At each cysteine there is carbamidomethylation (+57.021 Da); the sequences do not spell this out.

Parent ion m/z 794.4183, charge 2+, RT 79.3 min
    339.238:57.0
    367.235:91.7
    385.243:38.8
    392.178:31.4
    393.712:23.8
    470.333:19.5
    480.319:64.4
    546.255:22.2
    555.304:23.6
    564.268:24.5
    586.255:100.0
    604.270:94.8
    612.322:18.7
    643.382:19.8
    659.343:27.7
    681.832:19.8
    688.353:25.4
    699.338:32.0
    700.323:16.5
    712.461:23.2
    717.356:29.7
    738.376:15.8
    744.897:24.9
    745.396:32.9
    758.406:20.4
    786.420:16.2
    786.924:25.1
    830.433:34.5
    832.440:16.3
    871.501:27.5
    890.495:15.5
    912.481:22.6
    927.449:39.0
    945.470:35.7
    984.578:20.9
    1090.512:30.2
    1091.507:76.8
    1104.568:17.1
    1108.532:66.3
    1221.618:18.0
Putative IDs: {"VIT[Dehydrated]AIYDLLGEENR": "highly likely, 85%"}
Mods: dehydration on T3
Elemental formula: C71H114N18O23
Calculated mass: 1586.8304 Da
Precursor mass error: -5.3 ppm
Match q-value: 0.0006
Stretches of unproven order: T3-A4, G10-R14
Ions assigned:
| m/z | ion |
|---|---|
| 604.270 | y_5 |
| 717.356 | y_6 |
| 830.433 | y_7 |
| 945.470 | y_8 |
| 1108.532 | y_9 |
| 1221.618 | y_10 |
| 688.353 | y_12++ |
| 744.897 | y_13++ |
| 367.235 | b_4 |
| 480.319 | b_5 |
| 643.382 | b_6 |
| 758.406 | b_7 |
| 871.501 | b_8 |
| 984.578 | b_9 |
| 586.255 | y_5-H2O |
| 699.338 | y_6-H2O |
| 700.323 | y_6-NH3 |
| 927.449 | y_8-H2O |
| 1090.512 | y_9-H2O |
| 1091.507 | y_9-NH3 |
| 546.255 | y_9-NH3++ |
| 339.238 | a_4 |
| 745.396 | y_13++ iso1 |

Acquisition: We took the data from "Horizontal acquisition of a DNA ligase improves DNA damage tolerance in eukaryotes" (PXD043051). Taxon: Adineta vaga. The sample: material: whole animal soluble protein extract. The protease here was trypsin. MS instrument: timsTOF Pro.